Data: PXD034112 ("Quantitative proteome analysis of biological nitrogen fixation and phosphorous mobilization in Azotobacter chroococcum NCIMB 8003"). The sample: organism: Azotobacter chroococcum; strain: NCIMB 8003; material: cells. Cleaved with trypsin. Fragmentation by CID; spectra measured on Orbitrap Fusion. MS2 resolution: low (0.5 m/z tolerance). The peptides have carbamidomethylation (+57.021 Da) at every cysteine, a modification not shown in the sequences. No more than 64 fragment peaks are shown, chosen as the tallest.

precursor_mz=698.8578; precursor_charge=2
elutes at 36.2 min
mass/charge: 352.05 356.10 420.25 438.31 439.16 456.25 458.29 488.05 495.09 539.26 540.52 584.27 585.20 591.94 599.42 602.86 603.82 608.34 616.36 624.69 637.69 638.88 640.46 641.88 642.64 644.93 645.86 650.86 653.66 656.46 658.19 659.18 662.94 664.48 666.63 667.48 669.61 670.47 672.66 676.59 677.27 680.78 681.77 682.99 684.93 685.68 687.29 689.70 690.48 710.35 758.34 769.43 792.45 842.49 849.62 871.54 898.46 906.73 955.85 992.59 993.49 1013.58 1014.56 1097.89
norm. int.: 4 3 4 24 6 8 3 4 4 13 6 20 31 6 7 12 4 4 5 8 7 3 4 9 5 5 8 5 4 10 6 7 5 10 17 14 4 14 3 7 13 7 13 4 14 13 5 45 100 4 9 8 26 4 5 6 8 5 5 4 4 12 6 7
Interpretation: QAAIDEVMTPHGK
Confidence: very high
Calculated monoisotopic mass: 1395.6816 Da
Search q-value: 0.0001
Explained peaks: 438.31 = y(4) | 539.26 = y(5) +T | 670.47 = y(6) +M | 769.43 = y(7) +V | 898.46 = y(8) +E | 1013.58 = y(9) +D | 420.25 = y(4)-H2O | 710.35 = b(7)-NH3 | 689.70 = p-H2O++ | 439.16 = y(4) 13C | 1014.56 = y(9) 13C